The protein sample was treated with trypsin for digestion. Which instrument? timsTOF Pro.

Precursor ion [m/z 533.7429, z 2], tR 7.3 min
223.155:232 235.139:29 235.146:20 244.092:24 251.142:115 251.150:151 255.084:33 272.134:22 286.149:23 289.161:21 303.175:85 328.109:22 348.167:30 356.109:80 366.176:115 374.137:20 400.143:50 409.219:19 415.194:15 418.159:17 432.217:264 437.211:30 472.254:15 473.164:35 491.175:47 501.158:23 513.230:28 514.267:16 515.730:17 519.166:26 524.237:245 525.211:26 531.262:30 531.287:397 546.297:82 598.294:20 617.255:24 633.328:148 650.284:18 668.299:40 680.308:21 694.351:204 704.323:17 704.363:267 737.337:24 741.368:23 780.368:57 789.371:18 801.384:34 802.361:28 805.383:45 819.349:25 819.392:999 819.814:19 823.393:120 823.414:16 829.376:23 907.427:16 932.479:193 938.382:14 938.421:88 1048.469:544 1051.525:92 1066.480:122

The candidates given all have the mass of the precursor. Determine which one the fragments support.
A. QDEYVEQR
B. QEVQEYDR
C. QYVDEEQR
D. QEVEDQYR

Select A (QDEYVEQR). In terms of matched b and y ions, the counts are 7 for A, 1 for B, 3 for C and 1 for D.

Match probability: 99%
Peak labels: {"244.092": "b2", "286.149": "y2-NH3", "303.175": "y2", "356.109": "b3-NH3", "415.194": "y3-NH3", "432.217": "y3", "519.166": "b4-NH3", "531.287": "y4", "617.255": "b5-H2O", "694.351": "y5", "805.383": "y6-H2O", "823.393": "y6", "938.421": "y7", "1066.480": "precursor"}